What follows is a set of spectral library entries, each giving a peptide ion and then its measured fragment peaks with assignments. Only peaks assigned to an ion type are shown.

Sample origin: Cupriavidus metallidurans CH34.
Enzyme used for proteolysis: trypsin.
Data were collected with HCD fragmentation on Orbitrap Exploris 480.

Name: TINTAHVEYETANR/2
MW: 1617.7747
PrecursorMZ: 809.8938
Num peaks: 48
175.118 18 y1
187.144 93 a2
188.103 8 int NT-CO
198.087 12 int NT-H2O
209.104 10 int AH
209.140 12 int HV-CO
215.138 31 b2
216.098 27 int NT
228.134 5 int IN
237.134 14 int HV
272.135 9 y2-NH3
308.172 4 int AHV
310.151 5 int TAH
311.171 4 b3-H2O
329.182 17 b3
360.197 5 y3
412.217 17 b4-H2O
424.192 11 int NTAH
430.229 12 b4
461.245 25 y4
483.257 13 b5-H2O
501.259 5 b5
559.764 35 y9^2
590.287 10 y5
595.282 9 y10^2
610.328 11 a6
620.316 4 b6-H2O
638.324 19 b6
645.808 4 y11^2
646.307 5 y11^2 iso1
702.824 20 y12^2
737.395 9 b7
753.353 43 y6
759.367 6 y13^2
800.890 6 parent-H2O^2
801.391 9 parent-H2O^2 iso1
864.384 9 y7-H2O
865.370 7 y7-NH3
866.435 8 b8
882.392 99 y7
981.461 100 y8
1100.510 5 y9-H2O
1101.500 7 y9-NH3
1118.519 98 y9
1189.558 47 y10
1290.613 18 y11
1387.631 7 y12-NH3
1404.653 30 y12
P(correct): 99%